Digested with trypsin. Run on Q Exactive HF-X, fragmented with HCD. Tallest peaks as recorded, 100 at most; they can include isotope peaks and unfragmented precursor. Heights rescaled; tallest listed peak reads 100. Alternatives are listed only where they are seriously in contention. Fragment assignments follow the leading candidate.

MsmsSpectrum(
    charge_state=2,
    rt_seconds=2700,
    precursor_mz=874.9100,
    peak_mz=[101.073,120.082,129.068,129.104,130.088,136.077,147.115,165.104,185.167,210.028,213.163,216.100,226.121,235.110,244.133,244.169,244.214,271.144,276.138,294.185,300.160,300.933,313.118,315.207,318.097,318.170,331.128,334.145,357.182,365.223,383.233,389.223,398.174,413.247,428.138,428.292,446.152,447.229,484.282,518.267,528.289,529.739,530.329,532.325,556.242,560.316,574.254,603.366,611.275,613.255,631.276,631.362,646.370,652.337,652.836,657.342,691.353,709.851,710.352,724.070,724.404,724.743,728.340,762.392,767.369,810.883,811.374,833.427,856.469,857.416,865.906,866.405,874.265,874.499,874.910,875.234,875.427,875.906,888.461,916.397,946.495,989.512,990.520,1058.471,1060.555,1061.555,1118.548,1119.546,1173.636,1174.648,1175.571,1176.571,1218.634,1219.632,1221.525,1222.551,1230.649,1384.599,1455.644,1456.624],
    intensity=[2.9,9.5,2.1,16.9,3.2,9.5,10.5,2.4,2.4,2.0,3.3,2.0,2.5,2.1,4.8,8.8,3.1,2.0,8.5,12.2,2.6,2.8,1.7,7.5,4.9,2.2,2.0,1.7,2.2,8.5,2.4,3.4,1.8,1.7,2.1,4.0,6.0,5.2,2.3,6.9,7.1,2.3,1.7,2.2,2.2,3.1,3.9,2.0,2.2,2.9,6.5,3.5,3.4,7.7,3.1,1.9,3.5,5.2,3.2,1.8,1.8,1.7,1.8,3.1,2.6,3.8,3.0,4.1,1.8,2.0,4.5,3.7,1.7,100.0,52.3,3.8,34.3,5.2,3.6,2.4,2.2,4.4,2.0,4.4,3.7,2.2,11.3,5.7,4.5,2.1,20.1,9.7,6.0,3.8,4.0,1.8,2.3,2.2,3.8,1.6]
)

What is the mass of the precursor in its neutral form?
1747.805 Da = 2 × (m/z − 1.00728).

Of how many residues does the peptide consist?
The peptide has 17 residues.

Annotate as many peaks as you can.
prec^2+: 874.910
y11: 1175.571
y1-18: 129.104
y2: 294.185
y10: 1118.548
y1: 147.115
y11 isotope: 1176.571
Imm-Y: 136.077
Imm-F: 120.082
y3: 365.223
y12^2+: 652.337
y4: 528.289
b7: 631.276
b5: 446.152
y10 isotope: 1119.546
y13^2+: 709.851
internal SDD: 318.097
internal DK: 244.133
prec-18^2+: 865.906
b12: 1058.471
y7: 833.427
b13: 1221.525
b6: 574.254
b15: 1455.644
y15^2+: 810.883
prec-18^2+ isotope: 866.405
y5: 691.353
y1-17: 130.088
y13^2+ isotope: 710.352
y6: 762.392
y12^2+ isotope: 652.836
a2: 101.073
y14^2+: 767.369
b10: 916.397
b12^2+: 529.739
b6-18: 556.242
b14: 1384.599
b13^2+: 611.275
b2: 129.068
internal AY: 235.110
b3: 216.100
b4: 331.128
internal AYY: 398.174
b4-18: 313.118

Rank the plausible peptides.
* GASDDKGPGMAAYYAFK (very strong)